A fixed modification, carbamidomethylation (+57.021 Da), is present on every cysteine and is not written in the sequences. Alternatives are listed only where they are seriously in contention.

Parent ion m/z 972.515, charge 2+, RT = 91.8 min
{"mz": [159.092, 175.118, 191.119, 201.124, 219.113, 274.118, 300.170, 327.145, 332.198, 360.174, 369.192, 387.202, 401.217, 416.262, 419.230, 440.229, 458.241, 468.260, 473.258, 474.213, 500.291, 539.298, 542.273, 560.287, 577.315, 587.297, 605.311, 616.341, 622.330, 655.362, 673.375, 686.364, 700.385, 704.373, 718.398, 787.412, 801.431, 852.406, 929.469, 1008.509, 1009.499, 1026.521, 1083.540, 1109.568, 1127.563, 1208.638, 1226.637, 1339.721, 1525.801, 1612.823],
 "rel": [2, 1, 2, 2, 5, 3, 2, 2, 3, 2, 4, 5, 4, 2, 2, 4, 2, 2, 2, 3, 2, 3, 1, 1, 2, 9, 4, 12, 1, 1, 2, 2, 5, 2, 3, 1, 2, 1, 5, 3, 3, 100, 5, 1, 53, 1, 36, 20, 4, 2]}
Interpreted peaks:
m/z 175.118: y(1) +R
m/z 416.262: y(3) +QL
m/z 616.341: y(5) +AE
m/z 929.469: y(8) +PTD
m/z 1026.521: y(9) +P
m/z 1127.563: y(10) +T
m/z 1226.637: y(11) +V
m/z 1339.721: y(12) +L
m/z 1525.801: y(13) +W
m/z 1612.823: y(14) +S
m/z 219.113: b(2) +AF
m/z 332.198: b(3) +L
m/z 419.230: b(4) +S
m/z 605.311: b(5) +W
m/z 718.398: b(6) +L
m/z 1008.509: y(9)-H2O
m/z 1009.499: y(9)-NH3
m/z 1109.568: y(10)-H2O
m/z 401.217: b(4)-H2O
m/z 587.297: b(5)-H2O
m/z 700.385: b(6)-H2O
m/z 191.119: a(2)
m/z 577.315: a(5)
m/z 201.124: internal-LS
m/z 274.118: internal-SW
m/z 300.170: internal-WL
m/z 369.192: internal-LSW-H2O
m/z 387.202: internal-LSW
m/z 159.092: Imm-W
Peptide: AFLSWLVTPPTDAEQLR
Certainty: 99%
Could also be: -
Mods: none
Chemical formula: C90H138N22O26
Theoretical neutral mass: 1943.0153 Da
Share of listed intensity explained: 88%
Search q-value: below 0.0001
Protein's organism: Sordaria macrospora
Observed mass: 1943.015 Da

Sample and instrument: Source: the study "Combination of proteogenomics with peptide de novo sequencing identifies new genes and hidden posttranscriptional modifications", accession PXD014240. Source species: Sordaria macrospora. Recorded for this sample: strain: R19027 (wild type); genotype: wild type; genome: PRJNA391581; material: mycelium; time: 7 days; medium: BMM liquid medium; method: trypsin digestion, pH 8. The protein sample was treated with trypsin for digestion.